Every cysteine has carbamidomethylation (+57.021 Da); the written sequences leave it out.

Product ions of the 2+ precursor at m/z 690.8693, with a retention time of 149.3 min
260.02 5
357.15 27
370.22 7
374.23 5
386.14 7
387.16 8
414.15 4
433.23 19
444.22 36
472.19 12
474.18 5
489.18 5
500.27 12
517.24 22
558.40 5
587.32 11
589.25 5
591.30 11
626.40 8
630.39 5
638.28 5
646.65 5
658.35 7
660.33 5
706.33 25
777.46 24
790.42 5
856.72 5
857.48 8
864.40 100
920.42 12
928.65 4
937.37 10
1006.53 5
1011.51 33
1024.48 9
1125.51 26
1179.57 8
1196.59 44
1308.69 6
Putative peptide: AIANFSADFSPLK
Chance of being right: 0.99
Other candidates: n/a
Molecular formula: C64H97N15O19
Calculated monoisotopic mass: 1379.7085 Da
Error: +11.2 ppm
Backbone bonds with an ion: 10 of 12
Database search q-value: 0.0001
Residues whose order the peaks leave open: A1-I2, L12-K13
Peak labels: {"864.40": "y_8", "1196.59": "y_11", "444.22": "y_4", "1011.51": "y_9", "357.15": "y_3", "1125.51": "y_10", "706.33": "y_6", "777.46": "y_7", "517.24": "b_5", "500.27": "b_5-NH3", "920.42": "b_9-NH3", "591.30": "y_5", "587.32": "b_6-NH3", "937.37": "b_9", "1024.48": "b_10", "1179.57": "y_11-NH3", "370.22": "b_4", "658.35": "b_7-NH3", "790.42": "b_8", "1006.53": "b_10-H2O", "260.02": "y_2", "489.18": "a_5"}

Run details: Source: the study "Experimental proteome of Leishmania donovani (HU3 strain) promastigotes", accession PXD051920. Sample organism: Leishmania donovani. Sample conditions: strain: HU3; material: promastigote cells; time: mid-logarithmic growth phase; medium: RPMI with 10% fetal bovine serum and hemin. Digest: trypsin. Instrument: LTQ Orbitrap Velos. The fragment scans are low resolution (about ±0.5 m/z).